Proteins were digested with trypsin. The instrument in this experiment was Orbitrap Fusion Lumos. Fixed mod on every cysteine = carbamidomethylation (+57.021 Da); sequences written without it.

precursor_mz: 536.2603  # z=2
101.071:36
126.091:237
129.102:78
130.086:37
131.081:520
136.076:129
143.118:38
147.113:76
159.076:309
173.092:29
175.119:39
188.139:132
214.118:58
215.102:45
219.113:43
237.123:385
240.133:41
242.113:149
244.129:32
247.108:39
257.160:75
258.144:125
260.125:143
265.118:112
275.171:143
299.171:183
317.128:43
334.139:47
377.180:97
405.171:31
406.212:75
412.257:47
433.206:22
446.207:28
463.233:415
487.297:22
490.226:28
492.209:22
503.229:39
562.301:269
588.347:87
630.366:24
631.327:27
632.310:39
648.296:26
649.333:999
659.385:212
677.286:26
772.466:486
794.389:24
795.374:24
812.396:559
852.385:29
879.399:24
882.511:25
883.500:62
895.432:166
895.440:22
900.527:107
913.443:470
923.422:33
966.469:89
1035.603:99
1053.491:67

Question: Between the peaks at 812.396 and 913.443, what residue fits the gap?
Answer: Between the peaks lies a gap of 101.047, matching threonine (T), for which the residue mass is 101.048.

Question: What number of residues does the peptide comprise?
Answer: The peptide has 10 residues.

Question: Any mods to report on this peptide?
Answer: None to report.

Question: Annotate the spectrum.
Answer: 147.113 (y1 +K), 275.171 (y2 +Q), 406.212 (y3 +M), 463.233 (y4 +G), 562.301 (y5 +V), 649.333 (y6 +S), 812.396 (y7 +Y), 913.443 (y8 +T), 159.076 (b2 +SA), 260.125 (b3 +T), 129.102 (y1-H2O), 130.086 (y1-NH3), 257.160 (y2-H2O), 258.144 (y2-NH3), 446.207 (y4-NH3), 631.327 (y6-H2O), 632.310 (y6-NH3), 794.389 (y7-H2O), 795.374 (y7-NH3), 895.432 (y8-H2O), 966.469 (y9-H2O), 242.113 (b3-H2O), 492.209 (b5-H2O), 648.296 (b7-H2O), 131.081 (a2), 173.092 (internal AT), 237.123 (internal TY-CO), 244.129 (internal SVG), 247.108 (internal TY-H2O), 265.118 (internal TY), 317.128 (internal GMQ), 101.071 (imm(Q)), 136.076 (imm(Y))

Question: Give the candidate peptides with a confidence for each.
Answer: SATYSVGMQK
Certainty: secure

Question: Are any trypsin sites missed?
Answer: The peptide contains none.

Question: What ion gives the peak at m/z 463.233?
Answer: Assignment for m/z 463.233: y4, i.e. the last 4 residues (GMQK), charge 1+.

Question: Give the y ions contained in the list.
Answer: y1, y2, y3, y4, y5, y6, y7 and y8.

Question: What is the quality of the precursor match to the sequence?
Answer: The deviation from the calculated m/z of 536.2606 is -0.6 ppm.